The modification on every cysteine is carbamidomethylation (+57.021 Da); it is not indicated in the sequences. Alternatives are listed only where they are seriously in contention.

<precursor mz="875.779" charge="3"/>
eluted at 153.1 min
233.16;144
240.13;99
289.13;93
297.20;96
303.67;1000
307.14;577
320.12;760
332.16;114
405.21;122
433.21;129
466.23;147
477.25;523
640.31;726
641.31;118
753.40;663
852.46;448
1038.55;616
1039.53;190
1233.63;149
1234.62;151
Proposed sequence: GDFIQPSVAALNCTLWVIYGLCK (90%)
PTMs: only the fixed ones
Backbone bonds with an ion: 8 of 22
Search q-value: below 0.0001
From protein: Integral membrane protein (IGS65_001165, A0AAX1K4X4)
Location: 32-54
Organism: Streptococcus mutans
Neutral mass: 2624.315 Da
Peak identities: 289.13 -> y2-18; 307.14 -> y2; 320.12 -> b3; 405.21 -> a4; 433.21 -> b4; 477.25 -> y4; 640.31 -> y5; 753.40 -> y6; 852.46 -> y7; 1038.55 -> y8

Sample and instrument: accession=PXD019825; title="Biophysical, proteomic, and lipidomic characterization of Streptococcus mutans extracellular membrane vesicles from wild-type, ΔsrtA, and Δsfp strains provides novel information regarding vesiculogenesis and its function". Biological source: Streptococcus mutans serotype C. Conditions of this sample: material: cytoplasmic membrane; medium: Terleckyj defined medium; genotype: wild type. The digestion used trypsin. The data come from Q Exactive HF.